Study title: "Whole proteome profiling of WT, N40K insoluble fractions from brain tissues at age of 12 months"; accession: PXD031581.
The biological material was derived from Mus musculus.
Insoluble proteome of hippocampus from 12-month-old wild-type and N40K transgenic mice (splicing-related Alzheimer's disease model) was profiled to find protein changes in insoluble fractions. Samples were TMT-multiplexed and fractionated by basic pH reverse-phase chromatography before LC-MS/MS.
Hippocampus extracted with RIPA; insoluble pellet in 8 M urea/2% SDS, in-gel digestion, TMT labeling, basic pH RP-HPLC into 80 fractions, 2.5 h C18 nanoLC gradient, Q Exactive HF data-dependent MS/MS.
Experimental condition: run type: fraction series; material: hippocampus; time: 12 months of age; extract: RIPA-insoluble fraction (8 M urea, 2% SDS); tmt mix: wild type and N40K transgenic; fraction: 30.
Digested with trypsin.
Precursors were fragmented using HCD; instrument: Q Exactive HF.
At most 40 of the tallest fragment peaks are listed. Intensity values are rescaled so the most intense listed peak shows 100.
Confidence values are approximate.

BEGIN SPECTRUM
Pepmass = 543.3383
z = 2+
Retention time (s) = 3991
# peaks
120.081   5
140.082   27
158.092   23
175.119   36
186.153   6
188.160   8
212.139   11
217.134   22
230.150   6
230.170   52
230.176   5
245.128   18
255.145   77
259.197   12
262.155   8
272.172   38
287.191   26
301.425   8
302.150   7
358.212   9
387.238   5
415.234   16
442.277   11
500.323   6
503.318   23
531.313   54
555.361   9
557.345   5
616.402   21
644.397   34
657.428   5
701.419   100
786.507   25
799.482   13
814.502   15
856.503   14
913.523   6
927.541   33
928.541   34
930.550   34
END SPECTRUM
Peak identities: b5 701.419 | y2-NH3 255.145 | b3 531.313 | tag ion 230.170 | y2 272.172 | y1 175.119 | b4 644.397 | b1 287.191 | a6 786.507 | y1-NH3 158.092 | a3 503.318 | int(PF-CO) 217.134 | a4 616.402 | int(PF) 245.128 | int(PFLG) 415.234 | b6 814.502 | y7 799.482 | a1 259.197 | y4 442.277 | y5 555.361 | int(PFL) 358.212 | imm(F) 120.081
Candidate: [TMT6plex]-GPFLGLPR, 99%
Modified residues: a TMT 6/10/11-plex tag on the N-terminus
Calculated mass: 1084.6596 Da
Error: +2.2 ppm
Intensity explained: 74%
Bond coverage: 6 of 7
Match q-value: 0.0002
Protein's organism: Mus musculus
Precursor neutral mass: 1084.662 Da
Order not fixed by the main ion series: P2-F3